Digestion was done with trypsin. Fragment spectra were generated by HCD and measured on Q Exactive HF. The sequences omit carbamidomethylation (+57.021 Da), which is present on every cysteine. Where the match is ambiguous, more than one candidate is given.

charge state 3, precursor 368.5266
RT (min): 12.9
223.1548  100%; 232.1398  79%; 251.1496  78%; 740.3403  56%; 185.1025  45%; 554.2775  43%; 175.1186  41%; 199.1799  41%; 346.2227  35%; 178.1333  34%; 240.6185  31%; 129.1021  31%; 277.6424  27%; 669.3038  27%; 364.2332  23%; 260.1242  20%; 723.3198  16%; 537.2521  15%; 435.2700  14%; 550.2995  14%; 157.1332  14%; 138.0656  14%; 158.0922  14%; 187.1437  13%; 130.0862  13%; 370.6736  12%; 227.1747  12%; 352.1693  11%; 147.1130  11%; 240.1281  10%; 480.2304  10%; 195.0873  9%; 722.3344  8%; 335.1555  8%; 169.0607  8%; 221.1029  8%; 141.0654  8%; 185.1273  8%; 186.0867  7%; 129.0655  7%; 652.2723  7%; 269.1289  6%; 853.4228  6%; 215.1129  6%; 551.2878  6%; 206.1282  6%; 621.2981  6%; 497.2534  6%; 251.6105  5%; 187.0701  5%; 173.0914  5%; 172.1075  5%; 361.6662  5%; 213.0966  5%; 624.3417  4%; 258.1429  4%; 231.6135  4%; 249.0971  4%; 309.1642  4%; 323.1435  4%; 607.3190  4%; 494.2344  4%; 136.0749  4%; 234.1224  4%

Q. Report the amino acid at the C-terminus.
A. Arginine (R).

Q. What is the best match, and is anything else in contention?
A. HLIAN[+0.9840]GQHGR
Conf.: confident

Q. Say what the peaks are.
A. 157.1332: IA-CO internal, 158.0922: y(1)-NH3, 175.1186: y(1), 185.1025: y(3)++, 185.1273: IA internal, 186.0867: GQ internal, 187.0701: AN[+0.9840] internal, 195.0873: HG internal, 199.1799: LI-CO internal, 215.1129: y(2)-NH3, 223.1548: a(2), 227.1747: LI internal, 232.1398: y(2), 240.6185: y(4)-NH3++, 251.1496: b(2), 269.1289: y(5)-NH3++, 277.6424: y(5)++, 323.1435: GQH internal, 335.1555: y(6)++, 346.2227: b(3)-H2O, 352.1693: y(3)-NH3, 364.2332: b(3), 370.6736: y(7)++, 435.2700: b(4), 480.2304: y(4)-NH3, 497.2534: y(4), 537.2521: y(5)-NH3, 550.2995: b(5), 554.2775: y(5), 607.3190: b(6), 652.2723: y(6)-NH3, 669.3038: y(6), 723.3198: y(7)-NH3, 740.3403: y(7), 853.4228: y(8)

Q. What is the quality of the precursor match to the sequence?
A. theoretical_mz=368.5283; error=-4.7 ppm.

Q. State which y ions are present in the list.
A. y1, y2, y3, y4, y5, y6, y7 and y8.

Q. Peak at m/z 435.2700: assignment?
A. What appears at m/z 435.2700 is b(4), namely the first 4 residues (HLIA), charge 1+.

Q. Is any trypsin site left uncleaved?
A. None were missed.